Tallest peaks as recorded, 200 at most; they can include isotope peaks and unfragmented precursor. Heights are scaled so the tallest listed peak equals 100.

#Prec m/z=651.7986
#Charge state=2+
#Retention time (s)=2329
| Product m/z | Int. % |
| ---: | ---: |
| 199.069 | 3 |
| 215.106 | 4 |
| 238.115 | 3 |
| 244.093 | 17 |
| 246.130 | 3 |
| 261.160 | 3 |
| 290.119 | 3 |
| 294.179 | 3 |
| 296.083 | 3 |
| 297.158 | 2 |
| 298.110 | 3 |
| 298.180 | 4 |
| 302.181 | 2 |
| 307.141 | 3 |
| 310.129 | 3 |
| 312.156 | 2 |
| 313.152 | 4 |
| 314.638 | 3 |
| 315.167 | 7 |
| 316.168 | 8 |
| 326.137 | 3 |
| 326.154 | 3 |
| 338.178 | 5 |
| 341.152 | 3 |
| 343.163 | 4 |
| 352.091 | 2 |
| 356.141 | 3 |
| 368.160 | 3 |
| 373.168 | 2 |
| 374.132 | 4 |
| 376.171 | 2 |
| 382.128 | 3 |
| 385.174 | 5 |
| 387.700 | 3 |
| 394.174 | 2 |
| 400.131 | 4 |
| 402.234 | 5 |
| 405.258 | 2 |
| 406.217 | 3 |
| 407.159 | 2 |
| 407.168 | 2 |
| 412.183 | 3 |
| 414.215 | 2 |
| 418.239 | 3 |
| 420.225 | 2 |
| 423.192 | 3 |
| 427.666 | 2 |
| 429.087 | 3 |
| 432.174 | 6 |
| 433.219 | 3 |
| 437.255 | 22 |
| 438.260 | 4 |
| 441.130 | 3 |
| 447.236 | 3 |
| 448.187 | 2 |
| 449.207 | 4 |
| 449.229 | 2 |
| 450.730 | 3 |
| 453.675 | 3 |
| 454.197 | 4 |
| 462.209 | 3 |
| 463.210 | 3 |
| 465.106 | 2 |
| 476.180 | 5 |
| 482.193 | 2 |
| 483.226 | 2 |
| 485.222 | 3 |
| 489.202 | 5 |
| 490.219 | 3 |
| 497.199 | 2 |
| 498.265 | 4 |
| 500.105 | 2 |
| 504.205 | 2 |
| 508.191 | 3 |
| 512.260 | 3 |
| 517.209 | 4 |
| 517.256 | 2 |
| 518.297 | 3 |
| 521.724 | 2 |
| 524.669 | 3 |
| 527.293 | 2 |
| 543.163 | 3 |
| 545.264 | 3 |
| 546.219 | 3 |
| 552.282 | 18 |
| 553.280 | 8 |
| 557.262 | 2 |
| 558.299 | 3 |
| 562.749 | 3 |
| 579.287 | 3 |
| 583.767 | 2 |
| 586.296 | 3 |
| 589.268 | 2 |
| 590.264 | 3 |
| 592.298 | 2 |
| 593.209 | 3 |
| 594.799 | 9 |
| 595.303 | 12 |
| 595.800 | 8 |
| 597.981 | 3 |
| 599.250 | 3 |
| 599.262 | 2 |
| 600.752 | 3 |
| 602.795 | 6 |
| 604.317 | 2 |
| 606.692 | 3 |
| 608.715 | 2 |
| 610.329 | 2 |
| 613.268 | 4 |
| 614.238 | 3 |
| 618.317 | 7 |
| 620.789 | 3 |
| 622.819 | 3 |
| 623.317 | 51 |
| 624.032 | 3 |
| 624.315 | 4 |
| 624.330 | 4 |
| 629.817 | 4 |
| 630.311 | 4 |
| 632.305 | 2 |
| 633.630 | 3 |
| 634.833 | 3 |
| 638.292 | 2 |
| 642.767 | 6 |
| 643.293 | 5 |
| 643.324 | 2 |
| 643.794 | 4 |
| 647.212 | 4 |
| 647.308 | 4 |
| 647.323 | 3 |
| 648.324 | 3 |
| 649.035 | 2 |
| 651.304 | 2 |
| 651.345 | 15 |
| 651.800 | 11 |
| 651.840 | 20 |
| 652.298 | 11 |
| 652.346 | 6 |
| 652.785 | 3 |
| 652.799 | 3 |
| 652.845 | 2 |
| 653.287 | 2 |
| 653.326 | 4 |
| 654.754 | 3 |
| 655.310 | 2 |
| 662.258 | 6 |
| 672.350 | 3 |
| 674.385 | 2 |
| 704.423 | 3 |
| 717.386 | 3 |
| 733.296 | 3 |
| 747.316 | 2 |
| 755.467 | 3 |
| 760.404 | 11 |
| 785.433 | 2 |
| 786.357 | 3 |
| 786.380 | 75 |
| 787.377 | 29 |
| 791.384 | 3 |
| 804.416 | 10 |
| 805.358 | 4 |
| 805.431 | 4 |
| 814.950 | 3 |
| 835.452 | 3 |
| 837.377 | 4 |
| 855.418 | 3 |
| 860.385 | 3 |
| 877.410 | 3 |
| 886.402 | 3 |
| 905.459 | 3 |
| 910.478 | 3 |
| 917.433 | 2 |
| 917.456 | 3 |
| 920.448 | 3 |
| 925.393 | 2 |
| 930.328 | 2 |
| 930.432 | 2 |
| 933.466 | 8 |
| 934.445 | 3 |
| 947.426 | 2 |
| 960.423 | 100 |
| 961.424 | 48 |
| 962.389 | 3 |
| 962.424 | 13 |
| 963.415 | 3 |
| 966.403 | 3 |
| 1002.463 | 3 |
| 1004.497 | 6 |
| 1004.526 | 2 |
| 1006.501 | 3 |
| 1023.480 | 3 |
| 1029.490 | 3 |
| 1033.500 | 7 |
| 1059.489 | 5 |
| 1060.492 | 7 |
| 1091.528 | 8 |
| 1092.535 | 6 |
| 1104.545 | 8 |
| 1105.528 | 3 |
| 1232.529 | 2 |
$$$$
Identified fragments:
y2 +YR: 338.18
y3 +V: 437.26
y4 +D: 552.28
y5 +A: 623.32
y5++: 312.16
y6 +Y: 786.38
y7 +C[Propionamide]: 960.42
y8 +V: 1059.49
b3 +AGD: 244.09
b4 +V: 343.16
b5 +C[Propionamide]: 517.21
y3-NH3: 420.23
y6-NH3++: 385.17
b6-H2O: 662.26
b7-H2O: 733.30
a4: 315.17
precursor-NH3++: 643.29
internal YADV: 449.21
y3 13C: 438.26
y4 13C: 553.28
y5 13C: 624.32
precursor-NH3++ 13C: 643.79
y6 13C: 787.38
y7 13C: 961.42
y7 13C2: 962.42
Match: AGDVC[Propionamide]YADVYR (confidence 0.99)
Elemental formula: C56H83N15O19S | Precursor error: +8.9 ppm | Explained intensity: 41% | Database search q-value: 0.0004 | From protein: Serine/arginine-rich splicing factor 1 (SRSF1, Q07955) | Protein positions: 144-154 | Species: Homo sapiens | Measured neutral mass: 1301.583 Da | Order taken from the database: A1-D3, Y10-R11

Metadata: Sampled organism(s): Homo sapiens. Conditions of this sample: material: cerebral cortex; clinical group: Alzheimer disease; extract: sarkosyl-insoluble fraction. The proteins underwent trypsin digestion. Instrument: timsTOF Pro.